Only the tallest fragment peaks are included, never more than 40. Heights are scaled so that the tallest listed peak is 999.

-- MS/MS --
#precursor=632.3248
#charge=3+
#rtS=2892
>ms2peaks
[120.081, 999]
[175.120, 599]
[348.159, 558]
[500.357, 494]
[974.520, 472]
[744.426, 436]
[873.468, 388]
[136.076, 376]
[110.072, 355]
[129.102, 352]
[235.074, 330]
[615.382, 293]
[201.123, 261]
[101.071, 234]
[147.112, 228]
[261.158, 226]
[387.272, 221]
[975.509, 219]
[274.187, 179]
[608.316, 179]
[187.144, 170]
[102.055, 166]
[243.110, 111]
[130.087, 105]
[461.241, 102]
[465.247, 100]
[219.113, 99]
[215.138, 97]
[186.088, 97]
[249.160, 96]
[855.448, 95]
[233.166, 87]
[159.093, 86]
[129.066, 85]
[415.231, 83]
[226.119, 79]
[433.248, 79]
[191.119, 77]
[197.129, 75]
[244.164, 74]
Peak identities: 175.120 [y1]; 274.187 [y2]; 387.272 [y3]; 500.357 [y4]; 615.382 [y5]; 744.426 [y6]; 873.468 [y7]; 974.520 [y8]; 235.074 [b2]; 348.159 [b3]; 461.241 [b4]; 608.316 [b5]; 855.448 [y7-H2O]; 433.248 [a4]; 186.088 [int(AN)]; 191.119 [int(FA-CO)]; 201.123 [int(SL)]; 219.113 [int(FA)]; 233.166 [int(IF-CO)]; 243.110 [int(NQ)]; 261.158 [int(IF)]; 101.071 [Imm-Q]; 102.055 [Imm-E]; 120.081 [Imm-F]
Best hit: M[Oxidation]SLIFANQTEEDILVR - 0.99
Calculated monoisotopic mass: 1893.9506 Da; Precursor mass error: +1.0 ppm; Cleavages seen: 12 of 15; From protein: NADH-cytochrome b5 reductase 2 (CYB5R2, Q6BCY4); Protein positions: 179-194

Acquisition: This one is from Homo sapiens. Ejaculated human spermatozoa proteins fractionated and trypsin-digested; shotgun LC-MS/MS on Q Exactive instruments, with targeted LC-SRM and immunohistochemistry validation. The peptides come from proteins digested with trypsin. The fragmentation method was HCD.